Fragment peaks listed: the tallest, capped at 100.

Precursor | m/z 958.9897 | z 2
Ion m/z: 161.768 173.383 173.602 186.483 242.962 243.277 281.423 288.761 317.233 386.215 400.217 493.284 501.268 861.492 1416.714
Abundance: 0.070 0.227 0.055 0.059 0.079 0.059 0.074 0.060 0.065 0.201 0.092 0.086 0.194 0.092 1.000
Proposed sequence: TKDGVPATVAAIEYDPNR (0.60)
Neutral mass: 1915.965 Da
Fragment annotation: {"386.215": "y3", "400.217": "int KDGV", "501.268": "b5", "1416.714": "b14"}

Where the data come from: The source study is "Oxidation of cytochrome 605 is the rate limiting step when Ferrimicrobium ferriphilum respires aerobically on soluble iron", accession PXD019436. The sample originates from Ferrimicrobium acidiphilum DSM 19497. Experimental condition: strain: DSM 19497; material: cells. Cleavage enzyme: trypsin. Run on Orbitrap Fusion, fragmented with HCD.